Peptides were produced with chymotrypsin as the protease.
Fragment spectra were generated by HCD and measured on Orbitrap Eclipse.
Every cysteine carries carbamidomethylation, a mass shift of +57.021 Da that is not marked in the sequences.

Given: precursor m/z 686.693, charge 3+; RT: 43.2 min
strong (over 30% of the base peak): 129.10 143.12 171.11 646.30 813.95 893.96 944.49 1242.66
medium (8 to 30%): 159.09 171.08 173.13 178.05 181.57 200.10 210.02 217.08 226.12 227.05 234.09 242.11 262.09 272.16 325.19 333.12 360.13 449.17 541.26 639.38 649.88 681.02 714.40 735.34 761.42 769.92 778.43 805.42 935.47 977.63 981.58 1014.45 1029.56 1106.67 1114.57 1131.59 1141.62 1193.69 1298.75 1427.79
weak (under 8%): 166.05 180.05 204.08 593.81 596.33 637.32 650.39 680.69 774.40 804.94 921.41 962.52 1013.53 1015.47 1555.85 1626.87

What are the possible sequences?
AVTCAQEGVIRVKPQVSES (99%)

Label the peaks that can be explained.
a2 = 143.12; b2 = 171.11; internal-AQ = 200.10; y2-H2O = 217.08; internal-PQ = 226.12; internal-TC-CO = 234.09; internal-TC = 262.09; b3 = 272.16; internal-PQV = 325.19; internal-TCA = 333.12; internal-CAQ = 360.13; internal-PQVSE = 541.26; y6 = 646.30; y12^2 = 649.88; parent-H2O^3 = 680.69; parent-NH3^3 = 681.02; y13^2 = 714.40; y14-NH3^2 = 769.92; y7 = 774.40; y14^2 = 778.43; y15-H2O^2 = 804.94; y15^2 = 813.95; y16^2 = 893.96; y17^2 = 944.49; y9 = 1029.56; y12 = 1298.75; y13 = 1427.79; y14 = 1555.85; y15 = 1626.87

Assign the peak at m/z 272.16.
Peak m/z 272.16 -> b3: the first 3 residues (AVT), charge 1+.